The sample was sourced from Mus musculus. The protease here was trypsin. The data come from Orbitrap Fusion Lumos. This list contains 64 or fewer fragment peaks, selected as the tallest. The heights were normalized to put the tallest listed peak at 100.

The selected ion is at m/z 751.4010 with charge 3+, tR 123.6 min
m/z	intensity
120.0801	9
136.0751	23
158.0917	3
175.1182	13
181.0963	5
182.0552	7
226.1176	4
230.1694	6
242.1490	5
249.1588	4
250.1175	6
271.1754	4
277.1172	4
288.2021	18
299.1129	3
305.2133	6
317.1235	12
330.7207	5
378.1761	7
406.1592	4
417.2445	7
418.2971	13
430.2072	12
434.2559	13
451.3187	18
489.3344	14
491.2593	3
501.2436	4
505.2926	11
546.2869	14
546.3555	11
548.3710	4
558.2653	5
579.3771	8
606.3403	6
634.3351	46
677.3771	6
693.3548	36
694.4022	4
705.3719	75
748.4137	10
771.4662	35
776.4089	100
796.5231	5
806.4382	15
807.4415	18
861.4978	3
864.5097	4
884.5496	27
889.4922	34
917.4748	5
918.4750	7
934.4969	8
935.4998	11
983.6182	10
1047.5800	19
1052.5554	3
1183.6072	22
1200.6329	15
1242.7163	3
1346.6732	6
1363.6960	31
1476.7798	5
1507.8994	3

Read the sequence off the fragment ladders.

Precursor (3+) at m/z 751.4010: neutral mass 2251.181 Da.

From the C-terminus, the y series, with water plus one proton (19.018) as its origin:
y1 175.1182: +156.1004 = R
y2 288.2021: +113.0839 = L/I
y3 417.2445: +129.0424 = E
y4 546.2869: +129.0424 = E
y5 693.3548: +147.0679 = F
y6 806.4382: +113.0834 = L/I
y7 934.4969: +128.0587 = Q
y8 1047.5800: +113.0831 = L/I
y9 1200.6329: +153.0529 = H(+15.99)
y10 1363.6960: +163.0631 = Y
y11 1476.7798: +113.0838 = L/I
Step from the final y ion to the whole peptide (MH+): 775.41 = a stretch that the mass alone does not identify

Here is the b series, read from the N-terminus and starting from a proton (1.007):
b1 434.2559: +433.2486 = E with the terminal +304.21
b2 505.2926: +71.0367 = A
b3 634.3351: +129.0425 = E
b4 705.3719: +71.0368 = A
b5 776.4089: +71.0370 = A
b6 889.4922: +113.0833 = L/I
b7 1052.5554: +163.0632 = Y

The peptide comes out as (tmtpro)-EAEAAIYH(ox)LQLFEELR, calculated mass 2251.181 Da. The mass differences alone cannot distinguish L from I.

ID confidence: fairly confident, 90%
Ion assignments: imm F 120.0801, imm Y 136.0751, y1-NH3 158.0917, y1 175.1182, internal LQ 242.1490, y2-NH3 271.1754, internal FE 277.1172, y2 288.2021, cleaved tag 305.2133, internal YH(ox) 317.1235, internal FEE 406.1592, y3 417.2445, internal IYH(ox) 430.2072, b1 434.2559, internal AIYH(ox) 501.2436, b2 505.2926, y4 546.2869, internal YH(ox)LQ 558.2653, a3 606.3403, b3 634.3351, a4 677.3771, y5 693.3548, b4 705.3719, a5 748.4137, b5 776.4089, y6 806.4382, a6 861.4978, b6 889.4922, y7-NH3 917.4748, b13++ 918.4750, y7 934.4969, y8 1047.5800, b7 1052.5554, y9-NH3 1183.6072, y9 1200.6329, y10-NH3 1346.6732, y10 1363.6960, y11 1476.7798